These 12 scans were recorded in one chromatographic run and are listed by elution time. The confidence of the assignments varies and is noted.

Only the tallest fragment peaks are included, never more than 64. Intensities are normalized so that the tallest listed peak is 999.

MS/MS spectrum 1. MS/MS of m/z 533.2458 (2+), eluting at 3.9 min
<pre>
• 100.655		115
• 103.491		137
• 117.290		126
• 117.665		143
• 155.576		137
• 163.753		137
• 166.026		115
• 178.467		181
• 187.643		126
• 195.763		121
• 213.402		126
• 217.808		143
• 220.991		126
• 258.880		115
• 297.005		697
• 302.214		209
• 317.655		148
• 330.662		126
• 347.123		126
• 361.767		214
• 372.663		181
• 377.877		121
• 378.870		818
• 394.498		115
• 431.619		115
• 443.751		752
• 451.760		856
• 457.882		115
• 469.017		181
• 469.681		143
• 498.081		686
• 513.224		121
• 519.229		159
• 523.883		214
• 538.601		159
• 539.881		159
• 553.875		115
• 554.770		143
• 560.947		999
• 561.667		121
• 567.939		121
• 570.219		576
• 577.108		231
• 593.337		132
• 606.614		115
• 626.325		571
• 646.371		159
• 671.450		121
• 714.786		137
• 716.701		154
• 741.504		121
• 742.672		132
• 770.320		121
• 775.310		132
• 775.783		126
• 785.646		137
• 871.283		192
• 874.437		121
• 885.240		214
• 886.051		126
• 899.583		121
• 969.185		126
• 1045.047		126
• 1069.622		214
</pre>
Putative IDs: unidentified

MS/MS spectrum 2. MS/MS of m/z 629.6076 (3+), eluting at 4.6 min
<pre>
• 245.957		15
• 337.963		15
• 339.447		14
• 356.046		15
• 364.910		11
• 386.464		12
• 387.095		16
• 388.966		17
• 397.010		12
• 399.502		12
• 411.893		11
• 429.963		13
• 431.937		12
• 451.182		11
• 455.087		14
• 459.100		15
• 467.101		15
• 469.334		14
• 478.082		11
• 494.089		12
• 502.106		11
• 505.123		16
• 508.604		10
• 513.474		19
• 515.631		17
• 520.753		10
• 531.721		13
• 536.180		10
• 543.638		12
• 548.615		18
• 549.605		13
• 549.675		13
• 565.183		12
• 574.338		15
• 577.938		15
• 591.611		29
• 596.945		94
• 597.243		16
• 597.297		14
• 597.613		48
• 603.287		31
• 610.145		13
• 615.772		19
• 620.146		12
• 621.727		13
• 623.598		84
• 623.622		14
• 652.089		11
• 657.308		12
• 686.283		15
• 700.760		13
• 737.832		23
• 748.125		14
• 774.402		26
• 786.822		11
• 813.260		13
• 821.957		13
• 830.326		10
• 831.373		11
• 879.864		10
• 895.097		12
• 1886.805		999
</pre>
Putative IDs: no reliable match

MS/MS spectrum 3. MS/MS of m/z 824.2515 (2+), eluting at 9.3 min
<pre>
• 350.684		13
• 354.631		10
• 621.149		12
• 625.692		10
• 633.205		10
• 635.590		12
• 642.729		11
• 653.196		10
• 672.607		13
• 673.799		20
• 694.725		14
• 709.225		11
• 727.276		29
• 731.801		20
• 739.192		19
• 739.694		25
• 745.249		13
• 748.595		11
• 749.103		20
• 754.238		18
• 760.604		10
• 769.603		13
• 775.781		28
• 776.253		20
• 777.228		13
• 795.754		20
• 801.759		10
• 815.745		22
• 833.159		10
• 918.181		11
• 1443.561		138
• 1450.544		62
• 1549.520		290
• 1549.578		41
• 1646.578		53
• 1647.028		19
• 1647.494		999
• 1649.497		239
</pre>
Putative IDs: unidentified

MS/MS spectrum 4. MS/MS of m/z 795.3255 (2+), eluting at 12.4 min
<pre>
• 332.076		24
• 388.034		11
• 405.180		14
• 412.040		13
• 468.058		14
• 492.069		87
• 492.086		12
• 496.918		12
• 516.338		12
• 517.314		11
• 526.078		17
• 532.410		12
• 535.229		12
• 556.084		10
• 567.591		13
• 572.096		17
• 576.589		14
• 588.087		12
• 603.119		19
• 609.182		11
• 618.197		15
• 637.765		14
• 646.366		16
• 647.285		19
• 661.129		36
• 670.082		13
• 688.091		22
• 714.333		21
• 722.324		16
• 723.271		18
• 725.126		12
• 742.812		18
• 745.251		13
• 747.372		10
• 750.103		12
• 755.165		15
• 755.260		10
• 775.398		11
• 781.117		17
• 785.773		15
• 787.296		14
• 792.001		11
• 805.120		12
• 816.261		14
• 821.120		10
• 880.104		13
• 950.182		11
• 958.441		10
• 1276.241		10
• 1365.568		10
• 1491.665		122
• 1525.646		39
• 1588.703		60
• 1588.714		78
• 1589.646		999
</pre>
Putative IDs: unidentified

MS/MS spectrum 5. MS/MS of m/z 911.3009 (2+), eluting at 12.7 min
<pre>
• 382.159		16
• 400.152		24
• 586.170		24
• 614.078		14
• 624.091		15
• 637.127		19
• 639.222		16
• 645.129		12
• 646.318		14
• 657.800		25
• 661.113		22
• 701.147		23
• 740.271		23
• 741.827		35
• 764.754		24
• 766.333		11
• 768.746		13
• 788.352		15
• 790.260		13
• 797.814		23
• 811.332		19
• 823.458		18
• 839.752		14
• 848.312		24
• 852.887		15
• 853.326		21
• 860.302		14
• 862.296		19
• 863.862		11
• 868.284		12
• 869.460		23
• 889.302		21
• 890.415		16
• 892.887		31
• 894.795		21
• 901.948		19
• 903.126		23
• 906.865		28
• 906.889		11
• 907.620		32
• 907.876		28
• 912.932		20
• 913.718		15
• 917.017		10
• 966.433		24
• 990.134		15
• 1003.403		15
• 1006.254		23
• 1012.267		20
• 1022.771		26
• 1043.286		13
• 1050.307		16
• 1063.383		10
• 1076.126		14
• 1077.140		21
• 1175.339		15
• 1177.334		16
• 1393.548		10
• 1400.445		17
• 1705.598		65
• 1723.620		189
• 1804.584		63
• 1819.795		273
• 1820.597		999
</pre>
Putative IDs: no peptide assigned

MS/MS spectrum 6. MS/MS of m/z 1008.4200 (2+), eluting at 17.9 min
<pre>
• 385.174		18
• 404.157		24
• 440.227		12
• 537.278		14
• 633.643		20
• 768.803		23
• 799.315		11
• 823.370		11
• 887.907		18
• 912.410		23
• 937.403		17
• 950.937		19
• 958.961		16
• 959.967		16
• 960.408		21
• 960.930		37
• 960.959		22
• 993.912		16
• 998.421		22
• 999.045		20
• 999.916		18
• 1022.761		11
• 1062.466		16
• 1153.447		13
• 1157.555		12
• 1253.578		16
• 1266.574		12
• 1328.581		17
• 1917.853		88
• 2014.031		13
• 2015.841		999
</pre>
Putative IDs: unassigned

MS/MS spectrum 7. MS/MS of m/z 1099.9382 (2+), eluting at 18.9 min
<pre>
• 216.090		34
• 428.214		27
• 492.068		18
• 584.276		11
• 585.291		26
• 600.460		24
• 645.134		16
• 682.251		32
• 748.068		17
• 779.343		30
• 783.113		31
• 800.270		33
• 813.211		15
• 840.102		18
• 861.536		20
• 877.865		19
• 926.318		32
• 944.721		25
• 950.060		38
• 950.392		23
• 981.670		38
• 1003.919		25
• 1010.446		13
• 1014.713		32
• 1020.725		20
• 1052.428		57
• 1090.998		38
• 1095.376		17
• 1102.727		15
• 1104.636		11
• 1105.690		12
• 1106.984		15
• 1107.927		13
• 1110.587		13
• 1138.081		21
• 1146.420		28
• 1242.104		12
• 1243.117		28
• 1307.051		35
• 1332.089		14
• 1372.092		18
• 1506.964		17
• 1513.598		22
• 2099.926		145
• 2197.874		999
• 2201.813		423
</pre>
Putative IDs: unidentified

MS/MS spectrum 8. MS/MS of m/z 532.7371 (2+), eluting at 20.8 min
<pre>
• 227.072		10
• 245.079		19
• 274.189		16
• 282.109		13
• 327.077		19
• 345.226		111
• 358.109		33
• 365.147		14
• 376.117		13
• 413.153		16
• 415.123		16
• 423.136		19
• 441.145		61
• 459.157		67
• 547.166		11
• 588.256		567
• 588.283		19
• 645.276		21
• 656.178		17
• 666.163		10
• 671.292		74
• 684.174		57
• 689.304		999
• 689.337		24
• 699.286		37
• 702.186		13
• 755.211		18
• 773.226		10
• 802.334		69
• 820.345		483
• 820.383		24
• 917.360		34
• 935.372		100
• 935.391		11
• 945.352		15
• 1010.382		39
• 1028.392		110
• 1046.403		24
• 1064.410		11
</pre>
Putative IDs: no reliable match

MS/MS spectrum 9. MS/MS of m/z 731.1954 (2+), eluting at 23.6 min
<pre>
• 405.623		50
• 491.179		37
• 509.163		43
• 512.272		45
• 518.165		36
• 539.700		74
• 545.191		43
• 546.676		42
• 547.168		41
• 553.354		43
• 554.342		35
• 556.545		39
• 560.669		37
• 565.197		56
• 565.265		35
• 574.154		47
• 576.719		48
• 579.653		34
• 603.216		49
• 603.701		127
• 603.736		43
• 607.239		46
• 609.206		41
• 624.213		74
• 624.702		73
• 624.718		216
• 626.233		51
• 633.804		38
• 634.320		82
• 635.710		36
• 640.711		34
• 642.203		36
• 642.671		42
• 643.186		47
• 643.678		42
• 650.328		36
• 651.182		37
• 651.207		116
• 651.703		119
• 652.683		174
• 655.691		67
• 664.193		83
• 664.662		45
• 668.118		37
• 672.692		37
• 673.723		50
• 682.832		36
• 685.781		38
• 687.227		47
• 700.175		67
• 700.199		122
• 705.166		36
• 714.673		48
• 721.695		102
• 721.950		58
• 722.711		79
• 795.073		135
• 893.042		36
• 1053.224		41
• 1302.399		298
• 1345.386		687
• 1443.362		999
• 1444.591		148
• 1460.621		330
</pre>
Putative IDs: none found

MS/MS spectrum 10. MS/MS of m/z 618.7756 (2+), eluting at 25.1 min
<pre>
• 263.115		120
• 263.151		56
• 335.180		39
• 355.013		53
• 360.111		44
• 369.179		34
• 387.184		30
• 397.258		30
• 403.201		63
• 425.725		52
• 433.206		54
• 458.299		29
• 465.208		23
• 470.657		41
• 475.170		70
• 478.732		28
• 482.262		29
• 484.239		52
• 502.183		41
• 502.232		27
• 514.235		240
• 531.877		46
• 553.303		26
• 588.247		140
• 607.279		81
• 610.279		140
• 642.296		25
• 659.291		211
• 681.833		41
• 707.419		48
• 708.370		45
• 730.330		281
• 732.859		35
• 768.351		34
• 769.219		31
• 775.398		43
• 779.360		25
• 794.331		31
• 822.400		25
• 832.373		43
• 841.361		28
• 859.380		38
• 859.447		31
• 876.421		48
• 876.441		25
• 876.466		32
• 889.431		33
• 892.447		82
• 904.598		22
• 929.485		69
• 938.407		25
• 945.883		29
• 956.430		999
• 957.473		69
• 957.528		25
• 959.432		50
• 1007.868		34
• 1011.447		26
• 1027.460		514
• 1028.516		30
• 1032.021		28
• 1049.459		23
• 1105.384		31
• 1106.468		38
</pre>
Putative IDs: no confident match

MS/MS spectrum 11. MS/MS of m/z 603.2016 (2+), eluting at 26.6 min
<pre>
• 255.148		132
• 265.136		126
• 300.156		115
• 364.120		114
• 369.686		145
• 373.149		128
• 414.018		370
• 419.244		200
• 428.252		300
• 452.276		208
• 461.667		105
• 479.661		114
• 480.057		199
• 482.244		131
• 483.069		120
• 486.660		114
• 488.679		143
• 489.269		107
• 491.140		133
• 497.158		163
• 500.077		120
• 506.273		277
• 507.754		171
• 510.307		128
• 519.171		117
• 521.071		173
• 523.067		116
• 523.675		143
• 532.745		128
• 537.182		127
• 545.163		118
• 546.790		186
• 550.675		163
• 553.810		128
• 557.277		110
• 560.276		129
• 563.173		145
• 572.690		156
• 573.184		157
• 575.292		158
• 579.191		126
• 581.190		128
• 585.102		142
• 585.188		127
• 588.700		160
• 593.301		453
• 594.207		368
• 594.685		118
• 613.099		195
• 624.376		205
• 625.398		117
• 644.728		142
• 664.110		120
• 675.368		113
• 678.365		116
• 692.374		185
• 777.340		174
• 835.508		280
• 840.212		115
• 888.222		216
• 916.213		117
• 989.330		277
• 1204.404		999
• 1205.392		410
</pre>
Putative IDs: no peptide assigned

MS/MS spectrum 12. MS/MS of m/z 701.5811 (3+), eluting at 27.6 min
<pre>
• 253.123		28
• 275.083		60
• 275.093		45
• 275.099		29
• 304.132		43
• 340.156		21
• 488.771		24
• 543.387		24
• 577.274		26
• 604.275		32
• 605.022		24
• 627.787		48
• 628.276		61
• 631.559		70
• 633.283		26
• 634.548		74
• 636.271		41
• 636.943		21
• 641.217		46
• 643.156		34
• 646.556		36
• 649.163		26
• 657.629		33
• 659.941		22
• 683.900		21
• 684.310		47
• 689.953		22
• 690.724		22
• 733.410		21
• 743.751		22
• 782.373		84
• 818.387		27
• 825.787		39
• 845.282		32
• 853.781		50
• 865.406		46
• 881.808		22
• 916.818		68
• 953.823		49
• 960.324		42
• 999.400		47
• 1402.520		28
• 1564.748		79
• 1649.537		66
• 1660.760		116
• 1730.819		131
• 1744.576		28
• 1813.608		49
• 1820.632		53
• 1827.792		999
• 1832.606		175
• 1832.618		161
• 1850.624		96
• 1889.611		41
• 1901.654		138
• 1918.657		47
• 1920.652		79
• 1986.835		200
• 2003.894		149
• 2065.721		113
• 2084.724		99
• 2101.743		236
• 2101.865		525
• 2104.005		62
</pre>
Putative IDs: unassigned

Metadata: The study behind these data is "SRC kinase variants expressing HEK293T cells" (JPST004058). Species: Homo sapiens. Sample details: strain: HEK293T; material: cell lysate; extract: TiO2 phosphopeptide enrichment. Protease for the digest: trypsin.